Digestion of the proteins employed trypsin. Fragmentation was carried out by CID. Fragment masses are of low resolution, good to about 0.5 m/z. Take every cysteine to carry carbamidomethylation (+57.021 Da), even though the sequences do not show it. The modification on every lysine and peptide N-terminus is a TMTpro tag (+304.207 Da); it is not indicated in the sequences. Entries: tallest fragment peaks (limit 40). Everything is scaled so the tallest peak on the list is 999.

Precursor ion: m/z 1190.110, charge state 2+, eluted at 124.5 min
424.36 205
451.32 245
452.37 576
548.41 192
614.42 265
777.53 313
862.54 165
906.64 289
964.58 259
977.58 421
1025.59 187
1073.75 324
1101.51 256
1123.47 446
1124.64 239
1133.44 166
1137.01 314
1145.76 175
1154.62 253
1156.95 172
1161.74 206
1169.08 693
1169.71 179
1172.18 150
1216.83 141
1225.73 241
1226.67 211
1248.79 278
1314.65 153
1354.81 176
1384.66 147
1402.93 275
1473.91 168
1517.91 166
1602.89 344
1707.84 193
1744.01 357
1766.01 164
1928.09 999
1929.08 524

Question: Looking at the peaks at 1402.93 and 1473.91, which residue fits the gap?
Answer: The gap equals 70.98 and corresponds to alanine (A), which has a residue mass of 71.04.

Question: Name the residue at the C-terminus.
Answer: Lysine, written K.

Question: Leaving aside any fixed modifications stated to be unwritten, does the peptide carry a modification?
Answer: No modifications to list.

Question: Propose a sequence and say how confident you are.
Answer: FPSPEYETFAEYYK (confident, 99%)

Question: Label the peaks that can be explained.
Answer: 1928.09 (y13), 452.37 (b1), 1929.08 (y13 M+1), 977.58 (y5), 1744.01 (y11), 1602.89 (b11), 777.53 (y3), 906.64 (y4), 1402.93 (b9), 614.42 (y2), 964.58 (y13(2+)), 1154.62 (b7), 451.32 (y1), 1225.73 (y7), 1124.64 (y6), 1226.67 (y7 M+1), 424.36 (a1), 1025.59 (b6), 1354.81 (y8), 1473.91 (b10), 1517.91 (y9), 862.54 (b5), 1766.01 (b12), 1384.66 (b9-H2O)